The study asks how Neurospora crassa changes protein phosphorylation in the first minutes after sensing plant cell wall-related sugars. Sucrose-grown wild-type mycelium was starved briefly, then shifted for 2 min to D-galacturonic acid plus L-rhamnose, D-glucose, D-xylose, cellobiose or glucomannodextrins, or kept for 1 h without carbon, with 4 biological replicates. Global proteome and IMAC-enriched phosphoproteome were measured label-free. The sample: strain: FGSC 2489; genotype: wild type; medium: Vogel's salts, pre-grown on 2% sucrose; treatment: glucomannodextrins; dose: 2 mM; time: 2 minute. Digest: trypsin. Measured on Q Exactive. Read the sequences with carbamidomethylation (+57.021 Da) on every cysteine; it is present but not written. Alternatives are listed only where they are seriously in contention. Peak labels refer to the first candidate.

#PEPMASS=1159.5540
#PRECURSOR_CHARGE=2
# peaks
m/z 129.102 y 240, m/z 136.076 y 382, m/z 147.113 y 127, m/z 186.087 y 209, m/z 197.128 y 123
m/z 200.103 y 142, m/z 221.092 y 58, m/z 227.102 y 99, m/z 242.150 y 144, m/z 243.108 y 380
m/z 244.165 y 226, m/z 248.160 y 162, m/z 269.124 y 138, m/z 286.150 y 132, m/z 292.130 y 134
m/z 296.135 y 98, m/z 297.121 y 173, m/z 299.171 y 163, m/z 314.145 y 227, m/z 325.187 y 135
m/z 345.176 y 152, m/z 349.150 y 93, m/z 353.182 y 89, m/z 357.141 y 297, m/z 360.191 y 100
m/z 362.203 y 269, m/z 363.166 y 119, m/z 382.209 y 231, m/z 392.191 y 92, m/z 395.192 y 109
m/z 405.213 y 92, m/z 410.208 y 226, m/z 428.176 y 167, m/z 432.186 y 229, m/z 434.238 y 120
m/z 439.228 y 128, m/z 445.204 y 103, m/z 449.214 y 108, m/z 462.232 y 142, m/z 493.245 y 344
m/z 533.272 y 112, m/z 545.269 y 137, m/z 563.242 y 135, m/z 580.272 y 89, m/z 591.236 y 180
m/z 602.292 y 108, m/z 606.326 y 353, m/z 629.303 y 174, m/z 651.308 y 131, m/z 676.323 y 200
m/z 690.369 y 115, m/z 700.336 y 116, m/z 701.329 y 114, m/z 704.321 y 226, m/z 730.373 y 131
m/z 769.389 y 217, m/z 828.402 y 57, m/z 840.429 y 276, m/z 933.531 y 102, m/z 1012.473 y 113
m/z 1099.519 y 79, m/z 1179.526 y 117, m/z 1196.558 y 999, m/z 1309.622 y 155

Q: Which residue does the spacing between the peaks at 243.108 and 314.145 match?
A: They sit 71.037 apart, and that matches alanine (A) (residue mass 71.037).

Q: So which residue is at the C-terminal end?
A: K, that is, lysine.

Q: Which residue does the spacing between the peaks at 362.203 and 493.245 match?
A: Difference 131.042, in line with methionine (M) (residue mass 131.040).

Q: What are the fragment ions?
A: 147.113 y1; 248.160 y2; 362.203 y3; 493.245 y4; 606.326 y5; 769.389 y6; 840.429 y7; 1012.473 y9; 1196.558 y11; 186.087 b2; 243.108 b3; 314.145 b4; 129.102 y1-H2O; 345.176 y3-NH3; 1179.526 y11-NH3; 296.135 b4-H2O; 297.121 b4-NH3; 629.303 b7-H2O; 700.336 b8-H2O; 701.329 b8-NH3; 828.402 b9-H2O; 286.150 a4; 200.103 int(AQ); 221.092 int(GY); 242.150 int(GAL); 292.130 int(QY); 299.171 int(GALG); 357.141 int(PSGD); 363.166 int(YAQ); 405.213 int(QYL); 428.176 int(PSGDA); 591.236 int(PSGDAY); 136.076 Imm-Y

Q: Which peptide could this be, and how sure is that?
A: GQGALGYAQYLPSGDAYLMNTK 0.99

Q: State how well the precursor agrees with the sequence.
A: -4.9 ppm, based on a calculated m/z of 1159.5597.

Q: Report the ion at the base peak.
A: It is y11 at m/z 1196.558: the last 11 residues (PSGDAYLMNTK), charge 1+.